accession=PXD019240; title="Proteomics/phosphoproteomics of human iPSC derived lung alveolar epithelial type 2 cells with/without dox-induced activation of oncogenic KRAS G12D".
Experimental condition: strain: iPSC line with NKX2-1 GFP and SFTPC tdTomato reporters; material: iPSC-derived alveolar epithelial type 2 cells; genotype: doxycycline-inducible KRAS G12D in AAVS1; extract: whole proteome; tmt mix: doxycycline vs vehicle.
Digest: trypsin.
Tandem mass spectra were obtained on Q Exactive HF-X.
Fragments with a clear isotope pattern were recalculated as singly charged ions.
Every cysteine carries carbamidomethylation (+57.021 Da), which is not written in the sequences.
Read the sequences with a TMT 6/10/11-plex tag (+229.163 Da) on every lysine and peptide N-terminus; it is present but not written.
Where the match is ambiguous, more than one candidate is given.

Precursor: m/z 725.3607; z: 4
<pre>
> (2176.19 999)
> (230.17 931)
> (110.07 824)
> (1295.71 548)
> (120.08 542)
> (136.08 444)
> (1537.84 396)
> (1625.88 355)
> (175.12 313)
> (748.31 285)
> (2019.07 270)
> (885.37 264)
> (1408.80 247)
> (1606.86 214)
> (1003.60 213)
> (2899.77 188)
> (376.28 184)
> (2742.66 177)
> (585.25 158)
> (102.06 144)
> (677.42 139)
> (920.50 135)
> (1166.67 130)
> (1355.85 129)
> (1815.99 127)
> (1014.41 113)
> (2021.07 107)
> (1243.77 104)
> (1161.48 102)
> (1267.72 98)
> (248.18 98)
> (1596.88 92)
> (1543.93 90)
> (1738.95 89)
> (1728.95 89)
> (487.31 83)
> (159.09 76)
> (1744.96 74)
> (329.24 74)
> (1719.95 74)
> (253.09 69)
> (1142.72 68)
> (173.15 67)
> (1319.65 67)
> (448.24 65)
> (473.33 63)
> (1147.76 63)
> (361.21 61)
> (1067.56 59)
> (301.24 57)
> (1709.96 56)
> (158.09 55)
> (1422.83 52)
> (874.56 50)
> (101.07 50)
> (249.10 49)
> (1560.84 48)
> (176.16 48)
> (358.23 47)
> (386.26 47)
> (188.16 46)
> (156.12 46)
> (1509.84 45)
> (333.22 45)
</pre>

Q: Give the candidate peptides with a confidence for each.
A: VGMKEYELESLFEHYCYSR [99%]

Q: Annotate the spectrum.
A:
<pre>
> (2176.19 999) unassigned
> (230.17 931) whole tag
> (110.07 824) imm. H
> (1295.71 548) b7
> (120.08 542) imm. F
> (136.08 444) imm. Y
> (1537.84 396) b9
> (1625.88 355) unassigned
> (175.12 313) y1
> (748.31 285) y5
> (2019.07 270) unassigned
> (885.37 264) y6
> (1408.80 247) b8
> (1606.86 214) b10-H2O
> (1003.60 213) b5
> (2899.77 188) unassigned
> (376.28 184) unassigned
> (2742.66 177) unassigned
> (585.25 158) y4
> (102.06 144) imm. E
> (677.42 139) unassigned
> (920.50 135) unassigned
> (1166.67 130) b6
> (1355.85 129) unassigned
> (1815.99 127) unassigned
> (1014.41 113) y7
> (2021.07 107) unassigned
> (1243.77 104) unassigned
> (1161.48 102) y8
> (1267.72 98) a7
> (248.18 98) unassigned
> (1596.88 92) unassigned
> (1543.93 90) unassigned
> (1738.95 89) unassigned
> (1728.95 89) unassigned
> (487.31 83) KE internal
> (159.09 76) unassigned
> (1744.96 74) unassigned
> (329.24 74) b1
> (1719.95 74) b11-H2O
> (253.09 69) unassigned
> (1142.72 68) unassigned
> (173.15 67) unassigned
> (1319.65 67) unassigned
> (448.24 65) unassigned
> (473.33 63) unassigned
> (1147.76 63) unassigned
> (361.21 61) unassigned
> (1067.56 59) b14-NH3++
> (301.24 57) a1
> (1709.96 56) unassigned
> (158.09 55) y1-NH3
> (1422.83 52) unassigned
> (874.56 50) b4
> (101.07 50) unassigned
> (249.10 49) unassigned
> (1560.84 48) unassigned
> (176.16 48) unassigned
> (358.23 47) unassigned
> (386.26 47) b2
> (188.16 46) unassigned
> (156.12 46) unassigned
> (1509.84 45) a9
> (333.22 45) unassigned
</pre>